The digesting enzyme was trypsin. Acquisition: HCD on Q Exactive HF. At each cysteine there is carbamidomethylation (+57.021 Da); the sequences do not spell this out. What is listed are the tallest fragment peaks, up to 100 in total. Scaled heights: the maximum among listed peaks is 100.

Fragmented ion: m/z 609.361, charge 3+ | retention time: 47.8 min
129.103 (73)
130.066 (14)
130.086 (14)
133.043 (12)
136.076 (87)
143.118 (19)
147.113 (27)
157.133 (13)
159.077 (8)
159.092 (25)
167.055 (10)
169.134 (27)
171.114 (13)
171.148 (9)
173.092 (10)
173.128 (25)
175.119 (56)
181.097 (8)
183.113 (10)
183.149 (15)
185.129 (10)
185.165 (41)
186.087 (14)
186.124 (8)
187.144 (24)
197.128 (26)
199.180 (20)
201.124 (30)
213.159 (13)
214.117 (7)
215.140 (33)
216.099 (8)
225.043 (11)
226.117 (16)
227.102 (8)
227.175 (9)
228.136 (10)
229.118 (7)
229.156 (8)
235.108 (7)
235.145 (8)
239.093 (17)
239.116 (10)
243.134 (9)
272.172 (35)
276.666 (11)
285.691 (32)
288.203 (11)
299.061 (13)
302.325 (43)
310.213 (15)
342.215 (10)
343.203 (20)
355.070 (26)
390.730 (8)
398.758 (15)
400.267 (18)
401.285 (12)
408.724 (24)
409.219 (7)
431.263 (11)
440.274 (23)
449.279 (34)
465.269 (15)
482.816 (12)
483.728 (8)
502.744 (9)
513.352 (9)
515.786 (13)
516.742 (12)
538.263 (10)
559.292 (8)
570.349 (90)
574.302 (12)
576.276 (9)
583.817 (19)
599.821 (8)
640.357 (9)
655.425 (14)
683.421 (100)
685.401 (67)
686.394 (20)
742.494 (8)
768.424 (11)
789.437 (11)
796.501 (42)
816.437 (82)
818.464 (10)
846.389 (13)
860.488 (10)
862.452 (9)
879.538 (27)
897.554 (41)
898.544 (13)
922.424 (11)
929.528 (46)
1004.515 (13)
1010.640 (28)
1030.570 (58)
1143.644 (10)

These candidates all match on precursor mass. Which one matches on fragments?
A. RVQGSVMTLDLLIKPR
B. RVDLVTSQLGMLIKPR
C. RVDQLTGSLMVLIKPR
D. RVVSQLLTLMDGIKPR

Answer: D, RVVSQLLTLMDGIKPR. b and y ions matched in the spectrum: 4 for A, 4 for B, 4 for C and 21 for D.

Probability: 99%
Peak annotations:
mz,ion
175.119,y1
272.172,y2
276.666,b5-H2O++
285.691,y5++
342.215,b6++
343.203,y6++
398.758,b7++
400.267,y3
408.724,y7++
440.274,b8-H2O++
449.279,b8++
465.269,y8++
513.352,y4
515.786,y9++
655.425,a6
683.421,b6
685.401,y6
796.501,b7
816.437,y7
879.538,b8-H2O
897.554,b8
929.528,y8
1010.640,b9
1030.570,y9
1143.644,y10